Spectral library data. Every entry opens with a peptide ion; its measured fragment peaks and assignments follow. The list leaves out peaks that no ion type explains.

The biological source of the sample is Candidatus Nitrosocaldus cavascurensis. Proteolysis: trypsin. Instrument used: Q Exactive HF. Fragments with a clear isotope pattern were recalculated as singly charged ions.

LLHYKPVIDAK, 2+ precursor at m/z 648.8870
-----
110.072   440 "Imm-H"
129.102   320 "y1-H2O"
130.086   92 "y1-NH3"
136.076   67 "Imm-Y"
147.113   232 "y1"
197.128   29 "internal PV"
199.180   122 "a2"
200.139   58 "y2-H2O"
201.123   104 "y2-NH3"
218.150   515 "y2"
227.175   34 "b2"
229.118   27 "internal ID"
251.150   50 "internal LH"
273.134   103 "internal HY-CO"
292.165   28 "internal YK"
301.129   226 "internal HY"
333.176   125 "y3"
346.223   66 "b3-H2O"
364.234   546 "b3"
425.240   67 "internal PVID"
429.224   86 "internal HYK"
446.261   81 "y4"
496.275   35 "internal PVIDA"
528.300   27 "y5-NH3"
624.371   42 "y6-H2O"
642.381   465 "y6"
655.390   88 "b5"
770.477   263 "y7"
851.513   34 "b7"
933.539   414 "y8"
964.596   49 "b8"
1052.587   159 "y9-H2O"
1070.598   999 "y9"
1079.623   129 "b9"
1150.663   43 "b10"
1183.681   134 "y10"
1296.767   563 "p"
-----
P(correct): 0.99

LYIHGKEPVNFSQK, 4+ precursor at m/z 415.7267
-----
120.081   515 "Imm-F"
129.102   471 "y1-H2O"
130.086   127 "y1-NH3"
136.076   951 "Imm-Y"
147.113   243 "y1"
249.160   877 "a2"
258.145   221 "y2-NH3"
275.171   101 "y2"
277.155   270 "b2"
323.183   73 "internal HGK"
362.203   651 "y3"
509.273   629 "y4"
606.287   220 "y5-NH3"
623.315   734 "y5"
819.437   223 "y7"
938.509   134 "b8"
1133.593   113 "y10"
1253.633   193 "y11-NH3"
1270.653   999 "y11"
1546.803   172 "y13"
-----
P(correct): 0.99